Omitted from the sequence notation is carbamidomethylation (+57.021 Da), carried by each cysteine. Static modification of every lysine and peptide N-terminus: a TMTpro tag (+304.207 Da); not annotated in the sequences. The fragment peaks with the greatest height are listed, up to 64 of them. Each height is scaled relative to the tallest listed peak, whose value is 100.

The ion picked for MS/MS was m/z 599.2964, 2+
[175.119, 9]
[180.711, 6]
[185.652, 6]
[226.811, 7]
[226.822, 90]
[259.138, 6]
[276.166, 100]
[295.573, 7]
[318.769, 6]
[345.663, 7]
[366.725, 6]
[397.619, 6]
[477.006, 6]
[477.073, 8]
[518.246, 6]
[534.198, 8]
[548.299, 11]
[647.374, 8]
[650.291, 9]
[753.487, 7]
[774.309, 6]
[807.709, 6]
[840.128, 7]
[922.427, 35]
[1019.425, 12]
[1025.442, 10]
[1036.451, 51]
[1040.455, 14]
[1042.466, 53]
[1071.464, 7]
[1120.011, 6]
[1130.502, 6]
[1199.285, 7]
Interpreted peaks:
  175.119 y1 +R
  276.166 y2 +T
  650.291 y5 +VCD
  548.299 b2 +NE
  647.374 b3 +V
  922.427 b5 +CD
  259.138 y2-NH3
  534.198 y4-NH3
Sequence: NEVCDTR
Confidence: 0.95
Modified residues: only the fixed ones
Elemental formula: C41[13C]7H81N13[15N]2O18S
Error: +0.2 ppm
Explained intensity: 34%
Precursor neutral mass: 1196.578 Da

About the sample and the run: The sample was digested using trypsin. MS/MS acquired on Orbitrap Fusion Lumos.